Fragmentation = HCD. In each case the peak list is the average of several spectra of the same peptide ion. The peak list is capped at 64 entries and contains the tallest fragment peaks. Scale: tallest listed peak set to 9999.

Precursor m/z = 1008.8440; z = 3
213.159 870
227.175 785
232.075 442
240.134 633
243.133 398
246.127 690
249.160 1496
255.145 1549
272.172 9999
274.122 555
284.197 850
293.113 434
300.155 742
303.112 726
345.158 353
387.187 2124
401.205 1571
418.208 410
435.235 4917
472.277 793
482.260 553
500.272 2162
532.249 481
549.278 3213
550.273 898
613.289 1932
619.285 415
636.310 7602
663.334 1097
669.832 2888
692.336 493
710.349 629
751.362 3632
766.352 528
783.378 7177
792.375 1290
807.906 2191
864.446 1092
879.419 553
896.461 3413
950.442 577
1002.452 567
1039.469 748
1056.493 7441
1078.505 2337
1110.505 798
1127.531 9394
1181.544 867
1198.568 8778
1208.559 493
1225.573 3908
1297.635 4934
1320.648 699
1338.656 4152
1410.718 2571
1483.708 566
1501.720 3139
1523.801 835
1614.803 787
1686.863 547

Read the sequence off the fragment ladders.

Precursor m/z = 1008.8440, charge = 3+, neutral mass = 3023.510 Da.

The y ions, taken from the C-terminus, build up from water plus a proton (19.018):
y2 272.172: +253.154 = tentatively P + R, order unknown
y3 435.235: +163.063 = Y
y4 549.278: +114.043 = N
y5 636.310: +87.032 = S
y6 783.378: +147.068 = F
y7 896.461: +113.083 = L/I
y? 1056.493: +160.032 = tentatively C + G, order unknown
y? 1127.531: +71.038 = A
y? 1198.568: +71.037 = A
y? 1297.635: +99.067 = V
y? 1410.718: +113.083 = L/I
y? 1523.801: +113.083 = L/I
y? 1686.863: +163.062 = Y
Intact peptide (MH+) less the final y ion: 1337.65 = a gap that this step does not resolve

b series from the N-terminal end, starting value H+ (1.007):
b? 387.187: +386.180 = a gap that this step does not resolve
b? 500.272: +113.085 = L/I
b? 663.334: +163.062 = Y
b? 792.375: +129.041 = E
b? 950.442: +158.067 = tentatively A + S, or G + T, order unknown
b? 1078.505: +128.063 = Q
b? 1225.573: +147.068 = F
b? 1338.656: +113.083 = L/I
b? 1501.720: +163.064 = Y
b? 1614.803: +113.083 = L/I

So far the sequence reads <386.180>LYE<158.067>QFLYLLVAA<160.032>LFSNY<253.154>, with masses in place of the unread parts. Read L as L or I.

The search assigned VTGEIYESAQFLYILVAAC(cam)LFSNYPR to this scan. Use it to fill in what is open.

386.180 Da is VTGE, whose residues add up to 386.180.
158.067 Da is SA, whose residues add up to 158.069.
160.032 Da is C(cam), whose residues add up to 160.031.
253.154 Da is PR, whose residues add up to 253.154.
Total: 3023.510 Da calculated, 3023.510 Da from the precursor.

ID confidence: 99%
Explained peaks: 213.16 = int. LV, 227.18 = int. IL, 232.08 = int. AC(cam), 240.13 = b3-H2O, 243.13 = int. EI, 246.13 = int. C(cam)L-CO, 255.15 = y2-NH3, 272.17 = y2, 274.12 = int. C(cam)L, 284.20 = int. LVA, 293.11 = int. YE, 300.16 = int. GEI, 303.11 = int. AAC(cam), 345.16 = int. AC(cam)L, 387.19 = b4, 401.21 = int. TGEI, 418.21 = y3-NH3, 435.24 = y3, 472.28 = a5, 482.26 = b5-H2O, 500.27 = b5, 532.25 = y4-NH3, 549.28 = y4, 550.27 = y4 M+1, 619.29 = y5-NH3, 636.31 = y5, 663.33 = b6, 766.35 = y6-NH3, 783.38 = y6, 792.38 = b7, 896.46 = y7, 950.44 = b9, 1039.47 = y8-NH3, 1056.49 = y8, 1078.51 = b10, 1110.51 = y9-NH3, 1127.53 = y9, 1181.54 = y10-NH3, 1198.57 = y10, 1225.57 = b11, 1297.64 = y11, 1320.65 = b12-H2O, 1338.66 = b12, 1410.72 = y12, 1483.71 = b13-H2O, 1501.72 = b13, 1523.80 = y13, 1614.80 = b14, 1686.86 = y14